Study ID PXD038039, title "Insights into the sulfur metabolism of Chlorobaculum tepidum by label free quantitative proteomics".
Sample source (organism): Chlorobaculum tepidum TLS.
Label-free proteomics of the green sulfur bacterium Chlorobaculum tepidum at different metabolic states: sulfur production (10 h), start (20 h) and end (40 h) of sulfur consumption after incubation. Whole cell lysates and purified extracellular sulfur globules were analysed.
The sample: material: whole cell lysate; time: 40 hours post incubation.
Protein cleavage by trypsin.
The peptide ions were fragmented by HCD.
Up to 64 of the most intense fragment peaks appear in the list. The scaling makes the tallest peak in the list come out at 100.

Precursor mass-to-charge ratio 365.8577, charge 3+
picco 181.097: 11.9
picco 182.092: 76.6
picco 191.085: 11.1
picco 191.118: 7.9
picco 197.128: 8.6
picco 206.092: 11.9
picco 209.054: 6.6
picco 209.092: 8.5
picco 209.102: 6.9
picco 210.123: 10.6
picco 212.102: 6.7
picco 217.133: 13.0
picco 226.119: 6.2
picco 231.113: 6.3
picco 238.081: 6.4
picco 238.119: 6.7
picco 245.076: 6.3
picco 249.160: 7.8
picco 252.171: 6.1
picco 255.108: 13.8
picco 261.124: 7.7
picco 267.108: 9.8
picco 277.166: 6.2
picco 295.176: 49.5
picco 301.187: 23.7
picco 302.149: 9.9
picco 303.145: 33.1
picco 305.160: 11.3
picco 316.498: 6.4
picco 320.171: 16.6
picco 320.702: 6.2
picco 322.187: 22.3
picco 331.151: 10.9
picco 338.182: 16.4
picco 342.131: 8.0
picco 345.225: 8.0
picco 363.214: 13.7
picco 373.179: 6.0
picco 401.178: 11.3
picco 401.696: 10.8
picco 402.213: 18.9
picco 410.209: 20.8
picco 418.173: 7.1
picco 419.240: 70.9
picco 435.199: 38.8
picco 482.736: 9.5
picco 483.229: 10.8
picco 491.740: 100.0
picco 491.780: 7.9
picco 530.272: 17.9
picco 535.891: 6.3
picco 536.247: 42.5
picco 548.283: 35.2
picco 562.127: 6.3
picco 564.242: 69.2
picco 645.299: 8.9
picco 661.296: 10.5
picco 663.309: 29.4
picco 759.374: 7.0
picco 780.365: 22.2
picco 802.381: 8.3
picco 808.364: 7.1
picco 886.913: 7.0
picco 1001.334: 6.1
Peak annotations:
210.12  y3++
217.13  b3++
249.16  a2
305.16  y2-NH3
322.19  y2
342.13  int(DEP)
401.18  int(RDE)
401.70  y6-NH3++
402.21  y3-NH3
410.21  y6++
419.24  y3
435.20  int(YRD)
482.74  y7-H2O++
483.23  y7-NH3++
491.74  y7++
530.27  b4-H2O
548.28  b4
564.24  int(YRDE)
645.30  y5-H2O
663.31  y5
802.38  y6-NH3
Candidates:
* IYRDEPFR [0.99]
Chemical formula: C50H74N14O14 | Precursor mass error: +0.3 ppm | Cleavages seen: 6 of 7 | Protein match: Replication restart protein PriA (priA, Q8KD67) | Residues: 12-19 | Taxon: Chlorobaculum tepidum | Measured neutral mass: 1094.551 Da | Residues whose order the peaks leave open: F7-R8